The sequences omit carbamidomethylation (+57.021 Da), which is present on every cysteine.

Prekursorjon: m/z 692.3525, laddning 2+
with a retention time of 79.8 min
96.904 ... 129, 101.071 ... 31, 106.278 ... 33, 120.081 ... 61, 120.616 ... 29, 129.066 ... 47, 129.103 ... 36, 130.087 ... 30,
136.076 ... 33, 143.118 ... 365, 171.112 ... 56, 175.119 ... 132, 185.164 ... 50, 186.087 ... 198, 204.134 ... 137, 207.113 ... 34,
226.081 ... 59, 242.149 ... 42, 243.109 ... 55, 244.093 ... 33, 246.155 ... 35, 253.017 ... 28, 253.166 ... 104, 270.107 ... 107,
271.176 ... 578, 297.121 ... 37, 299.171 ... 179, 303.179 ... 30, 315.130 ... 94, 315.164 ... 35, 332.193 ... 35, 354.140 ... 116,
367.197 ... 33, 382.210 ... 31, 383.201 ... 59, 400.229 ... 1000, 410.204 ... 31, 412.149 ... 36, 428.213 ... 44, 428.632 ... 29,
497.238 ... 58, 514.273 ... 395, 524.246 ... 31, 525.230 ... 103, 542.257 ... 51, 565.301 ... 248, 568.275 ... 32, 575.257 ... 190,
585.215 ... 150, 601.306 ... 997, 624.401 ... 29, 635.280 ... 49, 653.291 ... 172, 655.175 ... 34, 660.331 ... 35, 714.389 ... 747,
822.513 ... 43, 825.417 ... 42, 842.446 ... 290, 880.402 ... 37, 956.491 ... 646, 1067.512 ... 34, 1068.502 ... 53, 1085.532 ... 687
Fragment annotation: 101.071 -> a2; 129.066 -> b2; 143.118 -> GI-CO internal; 171.112 -> GI internal; 175.119 -> y1; 186.087 -> b3; 226.081 -> EN-H2O internal; 242.149 -> QL internal; 243.109 -> NQ internal; 244.093 -> EN internal; 246.155 -> y2; 271.176 -> a4; 299.171 -> b4; 303.179 -> y3; 315.164 -> LSN internal; 383.201 -> y4-NH3; 400.229 -> y4; 410.204 -> b5-H2O; 428.213 -> b5; 514.273 -> y5; 524.246 -> b6-H2O; 525.230 -> b6-NH3; 542.257 -> b6; 601.306 -> y6; 653.291 -> b7-NH3; 714.389 -> y7; 825.417 -> y8-NH3; 842.446 -> y8; 956.491 -> y9; 1067.512 -> y10-H2O; 1068.502 -> y10-NH3; 1085.532 -> y10
Best candidate: GAGIENQLSNPGAR
Chance of being right: 99%
Modified residues: none
Calculated mass: 1382.6902 Da
Cleavages seen: 12 of 13
Precursor neutral mass: 1382.690 Da
Order not fixed by the main ion series: G1-A2

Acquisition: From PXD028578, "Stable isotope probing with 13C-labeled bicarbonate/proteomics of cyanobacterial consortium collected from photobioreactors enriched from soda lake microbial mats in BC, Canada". Conditions of this sample: organism: cyanobacterial consortium (Candidatus Phormidium alkaliphilum with heterotrophic bacteria); material: cell pellet; treatment: 13C-bicarbonate (2% 13C); setting: stirred photobioreactor, 16:8 h light:dark. Digestion enzyme: trypsin. Which instrument and fragmentation? Q Exactive and HCD.